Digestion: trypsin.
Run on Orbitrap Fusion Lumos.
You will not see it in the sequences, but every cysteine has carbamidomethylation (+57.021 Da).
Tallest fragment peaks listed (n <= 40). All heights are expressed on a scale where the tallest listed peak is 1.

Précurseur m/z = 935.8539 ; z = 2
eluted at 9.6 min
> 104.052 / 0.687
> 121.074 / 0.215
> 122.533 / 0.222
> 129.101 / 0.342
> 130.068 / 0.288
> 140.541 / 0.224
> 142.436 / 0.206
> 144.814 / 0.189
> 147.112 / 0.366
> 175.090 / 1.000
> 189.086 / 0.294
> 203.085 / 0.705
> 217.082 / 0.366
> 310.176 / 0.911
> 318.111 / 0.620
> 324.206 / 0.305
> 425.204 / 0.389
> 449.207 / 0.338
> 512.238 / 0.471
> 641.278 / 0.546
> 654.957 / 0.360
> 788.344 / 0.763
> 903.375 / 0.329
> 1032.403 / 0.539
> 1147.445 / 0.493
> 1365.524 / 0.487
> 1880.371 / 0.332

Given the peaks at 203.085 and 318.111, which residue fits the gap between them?
The step is 115.026; aspartate (D) has residue mass 115.027 and matches it.

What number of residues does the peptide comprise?
16 residues long.

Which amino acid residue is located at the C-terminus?
Lysine, i.e. K.

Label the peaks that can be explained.
* 147.112 = y(1)
* 310.176 = y(2)
* 425.204 = y(3)
* 512.238 = y(4)
* 641.278 = y(5)
* 788.344 = y(6)
* 903.375 = y(7)
* 1032.403 = y(8)
* 1147.445 = y(9)
* 1365.524 = y(11)
* 203.085 = b(2)
* 318.111 = b(3)
* 129.101 = y(1)-H2O
* 175.090 = a(2)
* 189.086 = internal-TS
* 217.082 = internal-DT
* 104.052 = Imm-M

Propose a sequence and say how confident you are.
MADTSSMDEDFESDYK
Match probability: 99%